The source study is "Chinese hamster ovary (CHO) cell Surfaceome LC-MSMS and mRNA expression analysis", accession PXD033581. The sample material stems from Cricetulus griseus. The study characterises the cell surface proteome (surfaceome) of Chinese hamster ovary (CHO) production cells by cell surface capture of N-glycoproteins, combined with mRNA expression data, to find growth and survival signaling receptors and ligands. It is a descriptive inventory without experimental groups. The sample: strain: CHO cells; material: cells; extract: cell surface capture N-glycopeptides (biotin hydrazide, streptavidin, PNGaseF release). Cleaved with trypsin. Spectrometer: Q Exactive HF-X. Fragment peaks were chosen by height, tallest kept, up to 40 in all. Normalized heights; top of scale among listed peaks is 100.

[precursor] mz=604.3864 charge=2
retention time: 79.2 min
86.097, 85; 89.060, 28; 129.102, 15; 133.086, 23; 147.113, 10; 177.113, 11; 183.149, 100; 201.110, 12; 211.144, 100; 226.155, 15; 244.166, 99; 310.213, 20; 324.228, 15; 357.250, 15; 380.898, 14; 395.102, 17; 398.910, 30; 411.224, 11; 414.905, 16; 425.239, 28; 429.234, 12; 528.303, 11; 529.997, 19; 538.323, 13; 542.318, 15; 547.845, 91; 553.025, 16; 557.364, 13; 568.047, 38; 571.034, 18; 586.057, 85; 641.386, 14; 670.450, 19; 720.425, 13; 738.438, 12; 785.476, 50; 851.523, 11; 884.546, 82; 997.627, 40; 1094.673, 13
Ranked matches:
- IPLVN(+0.98)ISLLPK	0.99
Modifications: deamidation on N5
Chemical formula: C58H102N12O15
Calculated mass: 1206.7588 Da
Intensity explained: 70%
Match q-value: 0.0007
Precursor neutral mass: 1206.758 Da
Matched peaks: y1 = 147.113, y2 = 244.166, y3 = 357.250, y5 = 557.364, y6 = 670.450, y7 = 785.476, y8 = 884.546, y9 = 997.627, y10 = 1094.673, y10++ = 547.845, b2 = 211.144, b3 = 324.228, b5 = 538.323, b7 = 738.438, b8 = 851.523, y1-H2O = 129.102, y2-H2O = 226.155, b7-H2O = 720.425, a2 = 183.149, internal PLV = 310.213, internal PLVN(+0.98) = 425.239, internal N(+0.98)ISL = 429.234, Imm-L/I = 86.097